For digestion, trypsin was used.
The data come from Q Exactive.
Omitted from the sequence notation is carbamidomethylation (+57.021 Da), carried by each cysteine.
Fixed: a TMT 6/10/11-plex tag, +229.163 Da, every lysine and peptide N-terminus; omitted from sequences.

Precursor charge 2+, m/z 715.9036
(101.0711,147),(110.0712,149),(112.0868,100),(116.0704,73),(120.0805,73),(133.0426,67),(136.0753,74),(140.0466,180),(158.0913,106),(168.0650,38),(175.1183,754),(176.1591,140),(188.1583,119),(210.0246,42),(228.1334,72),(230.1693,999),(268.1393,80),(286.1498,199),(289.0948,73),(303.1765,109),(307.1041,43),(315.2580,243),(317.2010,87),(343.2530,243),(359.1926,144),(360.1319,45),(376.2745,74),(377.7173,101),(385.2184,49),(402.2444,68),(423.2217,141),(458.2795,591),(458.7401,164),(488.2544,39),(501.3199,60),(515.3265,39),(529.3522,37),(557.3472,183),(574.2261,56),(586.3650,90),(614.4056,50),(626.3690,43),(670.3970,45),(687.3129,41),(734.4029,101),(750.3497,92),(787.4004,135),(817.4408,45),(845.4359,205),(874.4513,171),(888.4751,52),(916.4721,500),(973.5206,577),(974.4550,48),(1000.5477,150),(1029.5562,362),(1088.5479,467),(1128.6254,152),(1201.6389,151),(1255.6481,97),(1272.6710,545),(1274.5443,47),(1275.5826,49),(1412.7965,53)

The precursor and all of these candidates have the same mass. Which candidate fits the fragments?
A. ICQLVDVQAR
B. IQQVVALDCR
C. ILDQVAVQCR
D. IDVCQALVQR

Option D: IDVCQALVQR. Per candidate, the matched b and y ions number 3 for A, 3 for B, 3 for C and 15 for D.

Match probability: 99%
Fragment assignments:
m/z 230.1693: whole tag
m/z 175.1183: y1
m/z 458.2795: b2
m/z 973.5206: y8
m/z 916.4721: b6
m/z 1088.5479: y9
m/z 1029.5562: b7
m/z 315.2580: a1
m/z 343.2530: b1
m/z 845.4359: b5
m/z 286.1498: y2-17
m/z 557.3472: b3
m/z 874.4513: y7
m/z 1128.6254: b8
m/z 101.0711: imm. Q
m/z 303.1765: y2
m/z 158.0913: y1-17
m/z 112.0868: imm. R-17
m/z 586.3650: y5
m/z 289.0948: internal CQ
m/z 228.1334: internal VQ
m/z 402.2444: y3
m/z 133.0426: imm. C(cam)
m/z 888.4751: a6
m/z 385.2184: y3-17
m/z 360.1319: internal CQA
m/z 817.4408: a5
m/z 515.3265: y4
m/z 529.3522: a3